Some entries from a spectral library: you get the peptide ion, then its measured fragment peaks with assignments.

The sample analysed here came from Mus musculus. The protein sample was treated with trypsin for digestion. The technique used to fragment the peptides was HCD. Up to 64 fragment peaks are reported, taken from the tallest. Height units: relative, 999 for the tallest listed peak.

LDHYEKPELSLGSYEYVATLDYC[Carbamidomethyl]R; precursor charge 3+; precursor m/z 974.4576
227.102 = 58 = PE internal
293.113 = 58 = YE internal
340.186 = 47 = PEL internal
348.192 = 59
366.178 = 129 = b3
461.273 = 54
467.227 = 78
485.236 = 123
498.212 = 183 = y3
529.240 = 68 = b4
602.280 = 47
613.236 = 176 = y4
649.341 = 52
658.282 = 134 = b5
663.341 = 67 = b11^2
717.362 = 51
726.332 = 223 = y5
726.859 = 51 = b13-NH3^2
735.366 = 75 = b13^2
786.378 = 113 = b6
799.471 = 157
802.904 = 50
807.893 = 82 = b14-H2O^2
816.899 = 61 = b14^2
827.371 = 468 = y6
867.431 = 53
872.409 = 77 = b15-H2O^2
881.417 = 340 = b15^2
898.409 = 999 = y7
900.498 = 118
901.523 = 110
911.425 = 67
930.451 = 57
942.975 = 88
948.942 = 50
949.450 = 71
956.472 = 102
962.956 = 145 = b16^2
964.975 = 105
997.477 = 508 = y8
1000.603 = 54
1012.481 = 155 = b8
1012.997 = 64
1048.519 = 49
1091.599 = 91
1100.637 = 79
1125.560 = 83 = b9
1160.542 = 508 = y9
1201.690 = 69
1202.679 = 87
1212.585 = 71 = b10
1271.595 = 49
1289.583 = 338 = y10
1325.665 = 66 = b11
1365.728 = 49
1382.693 = 53 = b12
1452.646 = 160 = y11
1461.790 = 100
1462.800 = 233
1469.730 = 59 = b13
1539.679 = 86 = y12
1596.702 = 188 = y13
1632.768 = 53
1761.852 = 55
P(correct): 99%

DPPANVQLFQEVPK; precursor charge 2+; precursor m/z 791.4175
110.071 = 194
120.081 = 577 = F immonium
125.071 = 92
129.102 = 461 = y1-H2O
130.086 = 142 = y1-NH3
136.075 = 296
141.102 = 94 = PA-CO internal
147.113 = 269 = y1
167.081 = 127
169.097 = 114 = PA internal
175.119 = 178
185.092 = 915 = a2
196.059 = 124
201.122 = 98
213.086 = 449 = b2
226.154 = 163 = y2-H2O
244.165 = 999 = y2
266.149 = 104 = PPA internal
283.139 = 188 = PAN internal
285.109 = 92
292.128 = 165 = b3-H2O
310.139 = 247 = b3
343.235 = 109 = y3
357.177 = 86 = QEV internal
380.191 = 87 = PPAN internal
381.176 = 185 = b4
382.209 = 89 = PANV internal
408.176 = 103
435.200 = 89
478.187 = 115 = b5-NH3
479.269 = 103
495.218 = 94 = b5
594.289 = 212 = b6
600.343 = 111 = y5
606.320 = 108
646.318 = 90
669.326 = 275
685.376 = 107 = y12^2
685.878 = 119 = y12^2 isotope
705.328 = 94 = b7-NH3
721.333 = 204
722.339 = 229 = b7
733.901 = 279 = y13^2
738.916 = 126
745.389 = 108
747.404 = 222 = y6
770.350 = 137
773.424 = 127
774.382 = 125
782.395 = 118
783.387 = 100
835.440 = 120 = b8
860.481 = 144 = y7
943.467 = 89
971.532 = 101 = y8-NH3
982.489 = 100 = b9
988.548 = 236 = y8
1027.511 = 128
1087.616 = 152 = y9
1126.575 = 138
1201.659 = 142 = y10
1240.604 = 83
1272.691 = 128 = y11
1369.744 = 462 = y12
P(correct): 99%